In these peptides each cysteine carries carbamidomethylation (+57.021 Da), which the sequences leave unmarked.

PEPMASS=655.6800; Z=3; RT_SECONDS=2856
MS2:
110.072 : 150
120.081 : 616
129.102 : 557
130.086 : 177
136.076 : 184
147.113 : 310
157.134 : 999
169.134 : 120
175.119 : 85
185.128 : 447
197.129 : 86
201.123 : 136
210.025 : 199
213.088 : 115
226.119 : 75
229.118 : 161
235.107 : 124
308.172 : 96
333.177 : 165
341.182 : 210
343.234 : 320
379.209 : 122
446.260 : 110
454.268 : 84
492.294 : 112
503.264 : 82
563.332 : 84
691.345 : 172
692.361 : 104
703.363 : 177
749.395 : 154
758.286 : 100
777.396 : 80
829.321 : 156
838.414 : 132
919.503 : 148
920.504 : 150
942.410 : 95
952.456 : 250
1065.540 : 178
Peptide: AILDFPDKLNFSTCPVK
Match probability: 0.99
PTMs: only the fixed ones | Precursor mass error: +5.3 ppm | Share of listed intensity explained: 70% | From protein: Hydrocephalus-inducing protein homolog (HYDIN, Q4G0P3) | Taxon: Homo sapiens | Precursor neutral mass: 1964.018 Da | Residues whose order the peaks leave open: A1-I2, L3-F5, P6-K8, S12-T13, P15-V16
Peak assignments: imm F (120.081), y1-H2O (129.102), y1-NH3 (130.086), y1 (147.113), a2 (157.134), int(PV-CO) (169.134), b2 (185.128), int(PV) (197.129), int(LD-CO) (201.123), int(PD) (213.088), int(LD) (229.118), int(FS) (235.107), int(PDK) (341.182), y3 (343.234), int(PDKL) (454.268), y4 (503.264), y6 (691.345), y12²⁺ (703.363), y7 (838.414), y8 (952.456), y9 (1065.540)

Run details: Material from Homo sapiens was analysed. The sample: material: ejaculated spermatozoa. Digestion protease: trypsin. MS2 fragmentation method: HCD.